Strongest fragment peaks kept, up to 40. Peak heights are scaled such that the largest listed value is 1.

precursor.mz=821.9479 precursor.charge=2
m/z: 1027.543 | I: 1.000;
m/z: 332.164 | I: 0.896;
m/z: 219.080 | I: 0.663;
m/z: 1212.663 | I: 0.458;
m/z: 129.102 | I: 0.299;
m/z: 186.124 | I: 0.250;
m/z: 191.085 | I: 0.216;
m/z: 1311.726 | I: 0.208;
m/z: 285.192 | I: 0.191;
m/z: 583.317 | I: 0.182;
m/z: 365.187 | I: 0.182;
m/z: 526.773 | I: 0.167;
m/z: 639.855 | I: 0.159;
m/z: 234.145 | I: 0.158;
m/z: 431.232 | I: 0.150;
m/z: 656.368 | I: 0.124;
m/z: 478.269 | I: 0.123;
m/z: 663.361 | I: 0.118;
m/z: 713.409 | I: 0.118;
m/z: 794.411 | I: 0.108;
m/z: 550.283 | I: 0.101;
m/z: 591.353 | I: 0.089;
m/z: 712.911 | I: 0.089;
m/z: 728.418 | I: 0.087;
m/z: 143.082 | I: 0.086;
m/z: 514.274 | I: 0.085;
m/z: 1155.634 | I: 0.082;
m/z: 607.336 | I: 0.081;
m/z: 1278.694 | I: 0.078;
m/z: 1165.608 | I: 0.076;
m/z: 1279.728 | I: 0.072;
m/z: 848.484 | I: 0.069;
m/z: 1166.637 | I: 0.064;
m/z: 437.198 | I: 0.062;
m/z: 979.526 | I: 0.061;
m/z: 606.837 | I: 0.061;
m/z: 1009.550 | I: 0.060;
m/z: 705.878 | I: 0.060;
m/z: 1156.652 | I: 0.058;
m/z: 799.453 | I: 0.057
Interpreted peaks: [(234.145, "y2 +SK"), (365.187, "y3 +M"), (478.269, "y4 +L"), (591.353, "y5 +L"), (728.418, "y6 +H"), (799.453, "y7 +A"), (1027.543, "y9 +PM"), (514.274, "y9 2+"), (1155.634, "y10 +K"), (1212.663, "y11 +G"), (606.837, "y11 2+"), (1311.726, "y12 +V"), (656.368, "y12 2+"), (712.911, "y13 2+ +I"), (219.080, "b2 +SM"), (332.164, "b3 +I"), (431.232, "b4 +V"), (713.409, "b7 +GKP"), (526.773, "b10 2+ +MAH"), (1165.608, "b11 +L"), (583.317, "b11 2+"), (1278.694, "b12 +L"), (639.855, "b12 2+"), (129.102, "y1-H2O"), (191.085, "a2"), (186.124, "internal GK"), (285.192, "internal VGK"), (437.198, "internal PMAH"), (550.283, "internal PMAHL"), (663.361, "internal PMAHLL"), (607.336, "y11 2+ isotope")]
Possible identities: {"SMIVGKPMAHLLMSK": "very high"}
Modifications: none | Calculated mass: 1641.8769 Da | Precursor error: +2.7 ppm | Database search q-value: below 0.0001 | Protein match: Bifunctional protein FolD (folD, B2UM17) | Position in protein: 166-180 | Protein's organism: Akkermansia muciniphila | Precursor neutral mass: 1641.881 Da | Stretches of unproven order: S1-M2, S14-K15

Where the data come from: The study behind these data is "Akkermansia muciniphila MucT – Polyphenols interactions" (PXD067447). Sample origin: Akkermansia muciniphila ATCC BAA-835. Protein digestion was performed with trypsin. These are HCD spectra acquired on Orbitrap Exploris 480.